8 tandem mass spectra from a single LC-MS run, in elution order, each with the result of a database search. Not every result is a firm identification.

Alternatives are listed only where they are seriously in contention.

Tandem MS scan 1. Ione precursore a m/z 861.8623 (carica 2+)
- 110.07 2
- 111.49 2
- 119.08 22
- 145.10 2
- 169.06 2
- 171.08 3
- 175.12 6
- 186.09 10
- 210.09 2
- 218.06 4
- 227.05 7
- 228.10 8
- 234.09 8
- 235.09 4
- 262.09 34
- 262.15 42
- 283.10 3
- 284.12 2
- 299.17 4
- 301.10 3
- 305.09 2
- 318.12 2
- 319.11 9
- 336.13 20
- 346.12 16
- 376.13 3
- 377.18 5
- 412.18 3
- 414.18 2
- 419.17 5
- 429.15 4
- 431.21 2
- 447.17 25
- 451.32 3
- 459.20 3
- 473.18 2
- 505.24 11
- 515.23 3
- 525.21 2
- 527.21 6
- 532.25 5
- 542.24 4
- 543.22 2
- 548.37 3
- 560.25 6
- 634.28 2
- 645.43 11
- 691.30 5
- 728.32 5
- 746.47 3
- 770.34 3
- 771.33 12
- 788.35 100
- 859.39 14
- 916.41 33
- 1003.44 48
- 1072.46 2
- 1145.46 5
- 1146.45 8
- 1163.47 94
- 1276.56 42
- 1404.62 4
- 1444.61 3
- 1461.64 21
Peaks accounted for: 175.12 y1 +R; 262.15 y2 +S; 377.18 y3 +D; 505.24 y4 +Q; 634.28 y5 +E; 691.30 y6 +G; 788.35 y7 +P; 859.39 y8 +A; 916.41 y9 +G; 1003.44 y10 +S; 1163.47 y11 +C(cam); 1276.56 y12 +I; 1404.62 y13 +Q; 1461.64 y14 +G; 262.09 b2 +TC(cam); 319.11 b3 +G; 447.17 b4 +Q; 560.25 b5 +I; 770.34 y7-H2O; 771.33 y7-NH3; 1145.46 y11-H2O; 1146.45 y11-NH3; 1444.61 y14-NH3; 301.10 b3-H2O; 429.15 b4-H2O; 542.24 b5-H2O; 543.22 b5-NH3; 234.09 a2; 419.17 a4; 532.25 a5; 186.09 int GQ; 218.06 int C(cam)G; 284.12 int PGE; 299.17 int GQI; 305.09 int C(cam)SG; 346.12 int C(cam)GQ; 376.13 int C(cam)SGA; 412.18 int PGEQ; 459.20 int C(cam)GQI; 527.21 int PGEQD
Candidate: TC(cam)GQIC(cam)SGAPGEQDSR, 0.99
Share of listed intensity explained: 84%
Stretches of unproven order: T1-C2

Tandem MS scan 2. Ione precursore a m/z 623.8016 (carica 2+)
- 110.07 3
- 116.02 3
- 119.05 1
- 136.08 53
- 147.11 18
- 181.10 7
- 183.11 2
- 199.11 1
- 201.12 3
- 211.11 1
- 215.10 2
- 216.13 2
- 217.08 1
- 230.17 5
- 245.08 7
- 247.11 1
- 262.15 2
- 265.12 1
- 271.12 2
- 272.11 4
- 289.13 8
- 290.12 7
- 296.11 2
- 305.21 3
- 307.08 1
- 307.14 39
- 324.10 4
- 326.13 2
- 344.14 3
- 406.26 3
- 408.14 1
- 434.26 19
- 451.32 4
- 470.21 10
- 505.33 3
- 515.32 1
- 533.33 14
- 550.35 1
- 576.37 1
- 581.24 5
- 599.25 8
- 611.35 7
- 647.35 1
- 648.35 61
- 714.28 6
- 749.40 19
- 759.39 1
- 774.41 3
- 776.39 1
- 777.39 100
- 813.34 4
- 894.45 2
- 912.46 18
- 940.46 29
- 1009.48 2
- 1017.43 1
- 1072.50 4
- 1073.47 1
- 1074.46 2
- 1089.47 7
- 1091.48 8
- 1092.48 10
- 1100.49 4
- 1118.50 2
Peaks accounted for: nothing assigned
Candidate: unknown

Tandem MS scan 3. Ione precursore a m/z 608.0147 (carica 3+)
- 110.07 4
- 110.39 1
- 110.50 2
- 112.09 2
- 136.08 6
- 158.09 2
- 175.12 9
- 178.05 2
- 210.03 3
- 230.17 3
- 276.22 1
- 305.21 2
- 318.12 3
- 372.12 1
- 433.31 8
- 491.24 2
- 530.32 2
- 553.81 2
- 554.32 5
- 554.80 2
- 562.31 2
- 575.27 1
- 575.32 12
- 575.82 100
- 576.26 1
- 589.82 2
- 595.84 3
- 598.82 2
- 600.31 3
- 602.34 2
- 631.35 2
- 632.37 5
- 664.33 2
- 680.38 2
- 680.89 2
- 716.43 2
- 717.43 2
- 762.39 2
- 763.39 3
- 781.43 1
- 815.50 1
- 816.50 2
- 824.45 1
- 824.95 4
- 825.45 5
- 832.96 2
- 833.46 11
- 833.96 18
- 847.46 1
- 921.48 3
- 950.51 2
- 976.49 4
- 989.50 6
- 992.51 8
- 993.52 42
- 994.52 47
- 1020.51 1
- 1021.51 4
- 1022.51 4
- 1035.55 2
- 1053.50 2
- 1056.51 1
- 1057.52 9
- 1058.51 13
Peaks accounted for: 175.12 y1 +R; 632.37 y6; 1020.51 y9 +C(cam)LD; 595.84 b8++; 631.35 b9++ +A; 680.89 b10++ +V; 158.09 y1-NH3; 824.95 y13-NH3++; 602.34 p-NH3+++; 112.09 imm R-NH3; 305.21 tag ion; 825.45 y13-NH3++ iso1
Candidate: RAAAK(tmtpro)C(cam)LDAVVSTR, 0.75; else none of these, 0.25

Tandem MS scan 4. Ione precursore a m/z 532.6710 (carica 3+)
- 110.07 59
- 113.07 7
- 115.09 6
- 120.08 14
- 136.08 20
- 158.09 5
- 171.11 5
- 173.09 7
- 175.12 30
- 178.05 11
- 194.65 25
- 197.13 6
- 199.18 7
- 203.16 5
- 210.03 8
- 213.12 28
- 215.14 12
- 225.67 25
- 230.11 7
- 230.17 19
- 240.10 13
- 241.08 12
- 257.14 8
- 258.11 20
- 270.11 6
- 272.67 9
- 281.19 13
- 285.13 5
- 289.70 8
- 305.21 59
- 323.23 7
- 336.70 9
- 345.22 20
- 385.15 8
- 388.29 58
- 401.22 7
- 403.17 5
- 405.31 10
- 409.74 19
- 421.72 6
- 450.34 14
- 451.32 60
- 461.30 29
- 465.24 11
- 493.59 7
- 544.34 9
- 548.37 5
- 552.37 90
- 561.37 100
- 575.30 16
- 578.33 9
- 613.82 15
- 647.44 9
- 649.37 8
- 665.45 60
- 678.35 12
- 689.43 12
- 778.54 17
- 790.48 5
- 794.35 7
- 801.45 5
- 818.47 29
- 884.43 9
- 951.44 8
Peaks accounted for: 451.32 y1 +K(tmtpro); 552.37 y2 +T; 665.45 y3 +L; 778.54 y4 +I; 561.37 b2 +K(tmtpro)Q; 281.19 b2++; 689.43 b3 +Q; 345.22 b3++; 818.47 b4 +E; 409.74 b4++; 647.44 y3-H2O; 544.34 b2-NH3; 272.67 b2-NH3++; 336.70 b3-NH3++; 801.45 b4-NH3; 401.22 b4-NH3++; 405.31 a1; 790.48 a4; 197.13 int LT-H2O; 215.14 int LT; 230.11 int QE-CO; 240.10 int QE-H2O; 258.11 int QE; 305.21 tag ion
Candidate: K(tmtpro)QQEILTK(tmtpro), 0.50; else (tmtpro)-KQQEILTK(tmtpro), 0.40
The peaks do not settle the modification site.

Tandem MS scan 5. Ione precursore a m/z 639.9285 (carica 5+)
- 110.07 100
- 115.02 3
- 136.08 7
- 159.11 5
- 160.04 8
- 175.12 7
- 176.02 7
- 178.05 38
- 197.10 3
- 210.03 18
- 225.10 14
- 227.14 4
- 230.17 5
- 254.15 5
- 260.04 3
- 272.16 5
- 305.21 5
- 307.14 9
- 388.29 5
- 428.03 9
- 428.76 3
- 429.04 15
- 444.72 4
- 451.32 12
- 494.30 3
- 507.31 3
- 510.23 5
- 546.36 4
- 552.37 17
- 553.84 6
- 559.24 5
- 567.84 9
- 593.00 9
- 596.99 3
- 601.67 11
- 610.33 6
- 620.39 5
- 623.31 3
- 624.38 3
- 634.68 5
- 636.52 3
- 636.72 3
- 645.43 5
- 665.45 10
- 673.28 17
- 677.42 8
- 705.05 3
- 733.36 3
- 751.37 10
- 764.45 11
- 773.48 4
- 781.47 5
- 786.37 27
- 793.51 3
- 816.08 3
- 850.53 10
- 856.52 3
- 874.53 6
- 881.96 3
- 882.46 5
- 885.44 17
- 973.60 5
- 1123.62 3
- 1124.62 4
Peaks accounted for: 451.32 y1 +K(tmtpro); 552.37 y2 +T; 665.45 y3 +L; 793.51 y4 +Q; 850.53 y5 +G; 494.30 y6++ +H; 225.10 b2 +HS; 510.23 b5 +VGE; 623.31 b6 +L; 751.37 b7 +Q; 444.72 b8++ +H; 733.36 b7-H2O; 197.10 a2; 636.52 p-NH3^5; 110.07 imm H; 136.08 imm Y; 305.21 tag ion; 636.72 p-NH3^5 iso1
Candidate: HSVGELQHM(ox)MAEC(cam)SK(tmtpro)YHGQLTK(tmtpro), 0.50; else HSVGELQHMM(ox)AEC(cam)SK(tmtpro)YHGQLTK(tmtpro), 0.45
The peaks do not settle the modification site.

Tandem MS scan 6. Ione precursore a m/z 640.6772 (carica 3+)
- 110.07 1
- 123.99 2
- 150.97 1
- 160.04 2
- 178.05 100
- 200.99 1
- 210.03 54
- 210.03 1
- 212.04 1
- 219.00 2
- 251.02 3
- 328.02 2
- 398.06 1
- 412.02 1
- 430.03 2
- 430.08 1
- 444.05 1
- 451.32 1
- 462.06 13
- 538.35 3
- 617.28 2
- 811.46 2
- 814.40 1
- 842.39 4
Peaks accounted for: 451.32 y1 +K(tmtpro); 538.35 y2 +S; 811.46 y4 +SW; 617.28 b6; 842.39 b8 +PQ; 814.40 a8
Candidate: C(cam)RVGGSPQPAVSWSK(tmtpro), 0.85; else none of these, 0.15
Share of listed intensity explained: 6%
Stretches of unproven order: C1-S6, P7-Q8, P9-V11, S12-W13

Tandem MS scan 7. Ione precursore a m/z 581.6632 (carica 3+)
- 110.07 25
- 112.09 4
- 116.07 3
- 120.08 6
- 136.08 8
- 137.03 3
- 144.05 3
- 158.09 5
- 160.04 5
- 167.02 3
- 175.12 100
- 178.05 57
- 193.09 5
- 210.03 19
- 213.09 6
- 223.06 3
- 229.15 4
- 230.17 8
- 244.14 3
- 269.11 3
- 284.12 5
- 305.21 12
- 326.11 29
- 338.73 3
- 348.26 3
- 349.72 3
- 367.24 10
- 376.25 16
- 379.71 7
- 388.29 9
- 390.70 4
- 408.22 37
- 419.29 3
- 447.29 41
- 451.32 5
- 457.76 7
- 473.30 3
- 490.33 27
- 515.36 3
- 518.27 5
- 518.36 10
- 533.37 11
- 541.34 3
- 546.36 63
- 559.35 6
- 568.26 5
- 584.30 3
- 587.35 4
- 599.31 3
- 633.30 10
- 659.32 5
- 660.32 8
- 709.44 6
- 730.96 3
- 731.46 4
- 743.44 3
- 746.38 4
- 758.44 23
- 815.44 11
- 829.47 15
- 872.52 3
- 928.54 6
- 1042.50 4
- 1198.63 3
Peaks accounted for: 175.12 y1 +R; 326.11 y2 +C(triox); 379.71 y3++ +K(tmtpro); 815.44 y4 +G; 408.22 y4++; 457.76 y5++ +V; 599.31 y8++ +PDA; 376.25 b1 +(tmtpro)-A; 447.29 b2 +A; 546.36 b3 +V; 758.44 b5 +PD; 829.47 b6 +A; 928.54 b7 +V; 709.44 b9++ +GK(tmtpro); 158.09 y1-NH3; 348.26 a1; 419.29 a2; 518.36 a3; 213.09 int PD; 284.12 int PDA; 490.33 int GK(tmtpro); 584.30 int K(tmtpro)C(triox); 872.52 int PDAVGK(tmtpro); 112.09 imm R-NH3; 305.21 tag ion
Candidate: (tmtpro)-AAVPDAVGK(tmtpro)C(triox)R, 0.90
Share of listed intensity explained: 62%
Stretches of unproven order: P4-D5

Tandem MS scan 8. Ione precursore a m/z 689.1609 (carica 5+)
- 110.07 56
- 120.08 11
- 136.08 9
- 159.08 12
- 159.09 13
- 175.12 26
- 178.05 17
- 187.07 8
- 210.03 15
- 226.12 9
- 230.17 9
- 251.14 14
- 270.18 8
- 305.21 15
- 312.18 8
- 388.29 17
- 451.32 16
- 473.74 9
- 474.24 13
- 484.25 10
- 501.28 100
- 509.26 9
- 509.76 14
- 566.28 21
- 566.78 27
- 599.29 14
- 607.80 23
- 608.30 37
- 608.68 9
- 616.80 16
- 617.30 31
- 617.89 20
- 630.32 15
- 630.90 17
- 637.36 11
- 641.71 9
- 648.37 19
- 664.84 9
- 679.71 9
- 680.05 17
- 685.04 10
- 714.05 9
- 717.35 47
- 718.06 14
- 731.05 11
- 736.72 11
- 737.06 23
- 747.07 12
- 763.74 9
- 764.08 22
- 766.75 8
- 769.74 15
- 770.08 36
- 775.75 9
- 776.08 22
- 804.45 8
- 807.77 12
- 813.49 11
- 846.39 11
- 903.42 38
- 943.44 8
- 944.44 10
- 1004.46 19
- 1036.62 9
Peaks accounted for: 175.12 y1 +R; 501.28 y4 +PQT; 251.14 y4++; 630.32 y5 +E; 717.35 y6 +S; 846.39 y7 +E; 903.42 y8 +G; 1004.46 y9 +T; 1036.62 b10; 679.71 b16+++; 775.75 b19+++ +NSS; 484.25 y4-NH3; 110.07 imm H; 305.21 tag ion; 680.05 b16+++ iso1; 776.08 b19+++ iso1
Candidate: VPADLRIISAHGC(cam)K(tmtpro)VDNSSLTGESEPQTR, 0.90
Share of listed intensity explained: 38%
Stretches of unproven order: V1-A10, H11-D16, N17-S19, P26-T28

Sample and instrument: Organisms in this study: Acyrthosiphon pisum and Mus musculus. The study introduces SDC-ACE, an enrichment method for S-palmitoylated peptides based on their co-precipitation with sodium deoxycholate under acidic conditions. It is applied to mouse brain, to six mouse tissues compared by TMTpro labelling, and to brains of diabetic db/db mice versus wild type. Carbonate membrane enrichment, NEM blocking of free cysteines, Lys-C/trypsin digestion, TMTpro labelling, SDC acid precipitation, DTT de-palmitoylation and iodoacetamide alkylation, high-pH RP fractionation into 20 fractions; nanoLC C18, Orbitrap Exploris 480, HCD. Experimental condition: material: tissue membrane protein fraction (pooled TMT mix of six tissues); tmt channels: kidney, heart, brain, liver, brown adipose tissue, white adipose tissue (2 replicates each), tissue mixture; extract: SDC-ACE enriched de-palmitoylated peptides; method: TMTpro labelling, high pH RP fractionation, Orbitrap Exploris 480, HCD; fraction: high pH fraction 04. The proteins were cleaved with trypsin. For these spectra the fragmentation method was HCD.